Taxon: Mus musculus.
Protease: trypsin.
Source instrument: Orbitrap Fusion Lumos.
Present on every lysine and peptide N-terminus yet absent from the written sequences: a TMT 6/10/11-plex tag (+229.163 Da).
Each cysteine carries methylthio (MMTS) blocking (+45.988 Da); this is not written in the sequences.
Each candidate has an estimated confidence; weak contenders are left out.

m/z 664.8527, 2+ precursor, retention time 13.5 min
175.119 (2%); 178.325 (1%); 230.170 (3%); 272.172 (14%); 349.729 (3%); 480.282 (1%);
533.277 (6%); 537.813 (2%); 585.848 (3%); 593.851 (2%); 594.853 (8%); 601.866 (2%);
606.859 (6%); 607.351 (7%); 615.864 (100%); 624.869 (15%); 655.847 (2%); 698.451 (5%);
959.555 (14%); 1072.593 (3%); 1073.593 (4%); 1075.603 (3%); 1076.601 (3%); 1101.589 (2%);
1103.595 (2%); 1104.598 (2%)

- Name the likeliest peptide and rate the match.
  TSDKS(ph)PR (very high)

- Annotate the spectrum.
  175.119	y1+
272.172	y2+
533.277	b3+
698.451	y4-H3PO4+
349.729	y4-H3PO4++
959.555	b5-H3PO4+
480.282	b5-H3PO4++
615.864	precursor-H3PO4++
655.847	precursor-H2O++
230.170	whole tag

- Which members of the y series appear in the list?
  y1 and y2.

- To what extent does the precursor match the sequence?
  +0.4 ppm, based on a calculated m/z of 664.8524.

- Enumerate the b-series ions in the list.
  b3.

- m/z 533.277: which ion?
  The identity of the m/z 533.277 peak is b3+: the first 3 residues (TSD), charge 1+.